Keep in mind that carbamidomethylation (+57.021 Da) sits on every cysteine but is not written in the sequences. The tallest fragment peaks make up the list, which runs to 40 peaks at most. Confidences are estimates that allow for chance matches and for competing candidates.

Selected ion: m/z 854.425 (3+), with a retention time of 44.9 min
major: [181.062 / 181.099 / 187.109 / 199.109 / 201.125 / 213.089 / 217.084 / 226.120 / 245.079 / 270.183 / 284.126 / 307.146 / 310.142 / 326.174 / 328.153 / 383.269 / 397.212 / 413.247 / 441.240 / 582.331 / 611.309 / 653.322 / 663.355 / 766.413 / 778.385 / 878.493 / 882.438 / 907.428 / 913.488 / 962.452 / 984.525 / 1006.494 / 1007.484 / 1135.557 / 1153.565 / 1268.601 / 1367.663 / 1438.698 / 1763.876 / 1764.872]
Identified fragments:
307.15 y2 +CK
663.36 y5 +KEV
778.39 y6 +D
907.43 y7 +E
1006.49 y8 +V
1153.57 y9 +F
1268.60 y10 +D
1367.66 y11 +V
1438.70 y12 +A
1763.88 y15 +PDL
882.44 y15^2
245.08 b2 +DE
1135.56 y9-18
217.08 a2
181.10 int(PT-18)
199.11 int(PT)
213.09 int(PD)
310.14 int(PTE-18)
326.17 int(LPD)
328.15 int(PTE)
397.21 int(PDLA)
441.24 int(ELPT)
611.31 int(PDLAVD)
653.32 int(PTELPD)
1764.87 y15 isotope
Likeliest peptide: DELPTELPDLAVDFVEDKEVCK (secure, 99%)
Mods: only the fixed ones; Calculated mass: 2560.2255 Da; Bond coverage: 11 of 21; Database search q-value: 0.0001; Protein's organism: Cavia porcellus; Stretches of unproven order: D1-E2, L3-L7, P8-L10, K18-V20, C21-K22

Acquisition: Species in the dataset: Rattus norvegicus and Cavia porcellus. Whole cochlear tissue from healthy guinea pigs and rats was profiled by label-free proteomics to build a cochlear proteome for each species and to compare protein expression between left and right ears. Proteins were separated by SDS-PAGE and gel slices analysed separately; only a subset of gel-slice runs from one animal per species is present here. Sample details: run type: fraction series; material: cochlea (whole tissue); health: healthy; extract: SDS-PAGE in-gel trypsin digest; fraction: gel slice 4. The enzyme used for digestion was trypsin. Tandem mass spectra were obtained on Q Exactive by means of HCD fragmentation.